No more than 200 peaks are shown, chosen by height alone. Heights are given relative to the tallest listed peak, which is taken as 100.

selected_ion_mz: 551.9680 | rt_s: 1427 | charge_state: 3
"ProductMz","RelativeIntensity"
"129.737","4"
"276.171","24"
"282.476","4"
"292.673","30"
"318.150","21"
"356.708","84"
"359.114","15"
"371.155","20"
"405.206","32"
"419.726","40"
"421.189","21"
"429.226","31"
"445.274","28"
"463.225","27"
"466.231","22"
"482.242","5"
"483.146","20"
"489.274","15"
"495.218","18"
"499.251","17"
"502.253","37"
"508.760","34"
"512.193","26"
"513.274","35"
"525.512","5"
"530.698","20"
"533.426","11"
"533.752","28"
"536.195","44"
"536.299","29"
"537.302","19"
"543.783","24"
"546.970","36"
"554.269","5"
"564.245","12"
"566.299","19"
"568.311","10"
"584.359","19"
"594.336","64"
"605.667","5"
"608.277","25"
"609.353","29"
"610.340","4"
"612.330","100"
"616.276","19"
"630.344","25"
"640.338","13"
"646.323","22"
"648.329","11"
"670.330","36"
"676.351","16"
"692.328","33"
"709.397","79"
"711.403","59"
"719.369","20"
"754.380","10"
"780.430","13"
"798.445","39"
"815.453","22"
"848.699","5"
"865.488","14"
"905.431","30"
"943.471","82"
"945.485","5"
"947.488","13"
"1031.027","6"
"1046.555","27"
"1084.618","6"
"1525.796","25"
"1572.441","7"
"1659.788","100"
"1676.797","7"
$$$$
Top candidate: KPDGTLVSFTADFKK
Reliability: high, 95%
Chemical formula: C76H120N18O23; Monoisotopic mass: 1652.8774 Da; Error: +2.9 ppm; Matched intensity: 33%; Precursor neutral mass: 1652.882 Da; Residues the ladder does not order: P2-T5, A11-K14
Annotation: 709.397 (y6), 943.471 (y8 +SF), 1525.796 (y14), 499.251 (b5), 612.330 (b6 +L), 711.403 (b7 +V), 798.445 (b8 +S), 945.485 (b9 +F), 1046.555 (b10 +T), 754.380 (b14²⁺), 419.726 (y7-H2O²⁺), 513.274 (y9-NH3²⁺), 594.336 (b6-H2O), 780.430 (b8-H2O), 371.155 (PDGT internal)

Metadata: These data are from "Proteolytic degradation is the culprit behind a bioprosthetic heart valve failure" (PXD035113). The biological material was derived from Homo sapiens. The enzyme used for digestion was trypsin. The instrument used was maXis.